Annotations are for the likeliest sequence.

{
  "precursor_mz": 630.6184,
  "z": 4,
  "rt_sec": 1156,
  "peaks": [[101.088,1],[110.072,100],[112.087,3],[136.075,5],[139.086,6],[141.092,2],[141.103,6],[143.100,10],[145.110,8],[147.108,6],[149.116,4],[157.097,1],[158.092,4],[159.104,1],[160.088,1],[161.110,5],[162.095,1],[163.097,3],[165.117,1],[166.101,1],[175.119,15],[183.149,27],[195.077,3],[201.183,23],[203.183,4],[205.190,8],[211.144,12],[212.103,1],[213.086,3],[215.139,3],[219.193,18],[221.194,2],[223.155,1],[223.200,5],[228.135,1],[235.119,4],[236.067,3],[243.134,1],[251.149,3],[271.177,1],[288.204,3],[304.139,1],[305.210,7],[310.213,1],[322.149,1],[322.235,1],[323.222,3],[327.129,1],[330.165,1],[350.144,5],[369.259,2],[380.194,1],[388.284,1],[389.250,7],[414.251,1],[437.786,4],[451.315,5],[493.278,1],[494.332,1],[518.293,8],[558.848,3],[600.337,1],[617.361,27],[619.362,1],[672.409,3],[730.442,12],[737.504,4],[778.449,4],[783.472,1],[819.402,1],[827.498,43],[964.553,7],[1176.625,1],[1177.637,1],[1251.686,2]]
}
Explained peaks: imm H at 110.072, imm R-NH3 at 112.087, y1-NH3 at 158.092, y1 at 175.119, int PI-CO at 183.149, int PI at 211.144, int NP at 212.103, int PD at 213.086, int TL at 215.139, int HL-CO at 223.155, int IN at 228.135, int HP at 235.119, int LE at 243.134, int HL at 251.149, y2-NH3 at 271.177, y2 at 288.204, whole tag at 305.210, int PIV at 310.213, int NPD at 327.129, int VET at 330.165, int PDH at 350.144, b1 2+ at 369.259, int HLE at 380.194, y3 at 389.250, y7 2+ at 414.251, b2 2+ at 437.786, int HLEI at 493.278, b3 2+ at 494.332, y4 at 518.293, b4 2+ at 558.848, y5-NH3 at 600.337, y5 at 617.361, b6 2+ at 672.409, y6 at 730.442, b1 at 737.504, b8 2+ at 778.449, y7 at 827.498, y8 at 964.553, y10 at 1176.625, y10 13C at 1177.637
Possible peptides:
1. (itraq8)-K(itraq8)HLEINPDHPIVETLR [99%]
Modified residues: an iTRAQ 8-plex tag on the N-terminus and an iTRAQ 8-plex tag on K1
Precursor mass error: -1.4 ppm
Matched intensity: 69%
Cleavages seen: 13 of 15
Neutral mass: 2518.444 Da

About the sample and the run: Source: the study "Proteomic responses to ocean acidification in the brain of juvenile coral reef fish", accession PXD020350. Species sampled: Acanthochromis polyacanthus. Recorded for this sample: material: whole brain; time: juvenile, 5 weeks old; extract: protein, tryptic peptides, SCX fractionated; mixed channels: control and elevated CO2 (short-term, long-term, inter-generational) for sensitive and tolerant parental phenotypes. Digestion was done with trypsin. These spectra were measured on Q Exactive HF.